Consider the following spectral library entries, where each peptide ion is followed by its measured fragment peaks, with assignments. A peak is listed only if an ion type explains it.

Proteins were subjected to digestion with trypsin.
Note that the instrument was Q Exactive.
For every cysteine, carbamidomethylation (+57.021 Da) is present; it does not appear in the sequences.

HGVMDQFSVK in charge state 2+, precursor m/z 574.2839
101.070|4% = immonium Q
104.054|3% = immonium M
110.072|100% = immonium H
120.081|30% = immonium F
129.103|21% = y1-H2O
130.087|18% = y1-NH3
147.113|25% = y1
167.093|9% = a2
195.088|34% = b2
244.093|5% = internal-DQ
246.182|5% = y2
247.075|3% = internal-MD
276.147|14% = b3-H2O
294.156|12% = b3
333.214|7% = y3
346.141|4% = internal-VMD
375.135|4% = internal-MDQ
397.202|1% = a4
403.162|2% = internal-GVMD
425.201|6% = b4
480.283|5% = y4
522.212|2% = b5-H2O
540.226|15% = b5
591.320|2% = y5-NH3
608.343|3% = y5
640.285|1% = a6
650.273|2% = b6-H2O
668.283|25% = b6
723.364|1% = y6
815.349|7% = b7
854.409|4% = y7
884.375|8% = b8-H2O
902.388|1% = b8
1010.498|8% = y9
1147.564|7% = precursor
Probability correct: 99%

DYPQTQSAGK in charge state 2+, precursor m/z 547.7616
129.103|39% = y1-H2O
130.086|7% = y1-NH3
136.076|35% = immonium Y
147.113|23% = y1
198.123|7% = internal-PQ-CO
204.135|13% = y2
226.119|35% = internal-PQ
251.103|100% = a2
327.167|8% = internal-PQT
362.203|11% = y4
400.204|12% = y8-NH3²⁺
490.261|6% = y5
591.309|41% = y6
702.347|25% = y7-NH3
719.368|16% = y7
816.420|61% = y8
Probability correct: 99%

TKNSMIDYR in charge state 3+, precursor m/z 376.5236
104.054|11% = immonium M
112.087|3% = immonium R-NH3
136.076|25% = immonium Y
158.093|8% = y1-NH3
175.119|25% = y1
202.083|5% = internal-NS
207.113|2% = b4-H2O²⁺
212.140|1% = b2-H2O
230.151|5% = b2
251.103|15% = internal-DY-CO
279.098|1% = internal-DY
315.113|1% = internal-NSM-H2O
320.172|2% = y2-H2O
321.157|11% = y2-NH3
333.124|3% = internal-NSM
338.183|100% = y2
413.218|4% = b4-H2O
431.227|6% = b4
436.184|2% = y3-NH3
453.210|31% = y3
544.257|2% = b5-H2O
562.268|2% = b5
566.292|11% = y4
Probability correct: 99%

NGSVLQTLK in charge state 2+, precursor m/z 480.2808
101.072|9% = immonium Q
129.102|100% = y1-H2O
130.087|42% = y1-NH3
144.077|17% = a2
147.113|62% = y1
155.045|7% = b2-NH3
172.072|30% = b2
241.094|16% = b3-H2O
259.103|7% = b3
260.196|23% = y2
325.186|9% = internal-LQT-H2O
343.197|19% = internal-LQT
361.244|40% = y3
472.281|8% = y4-NH3
489.301|13% = y4
602.387|36% = y5
701.456|8% = y6
Probability correct: 99%

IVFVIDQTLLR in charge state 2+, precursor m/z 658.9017
101.071|2% = immonium Q
120.081|81% = immonium F
175.119|30% = y1
185.165|100% = a2
197.129|2% = internal-TL-H2O
213.160|86% = b2
215.139|2% = internal-TL
219.150|53% = internal-VF-CO
229.118|3% = internal-ID
247.144|29% = internal-VF
271.176|3% = y2-NH3
288.203|10% = y2
357.180|4% = internal-IDQ
360.228|25% = b3
401.287|4% = y3
458.221|2% = internal-IDQT
459.301|2% = b4
484.322|2% = y4-H2O
502.334|4% = y4
630.393|57% = y5
728.396|3% = y6-NH3
745.420|54% = y6
858.506|98% = y7
957.567|42% = y8
1104.639|56% = y9
Probability correct: 99%

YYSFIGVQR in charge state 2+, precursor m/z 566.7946
120.081|18% = immonium F
136.076|100% = immonium Y
175.119|7% = y1
207.113|4% = internal-SF-CO
235.108|5% = internal-SF
286.151|3% = y2-NH3
299.140|33% = a2
303.176|3% = y2
396.156|4% = b3-H2O
402.247|2% = y3
459.267|10% = y4
572.350|6% = y5
719.417|5% = y6
806.453|47% = y7
Probability correct: 99%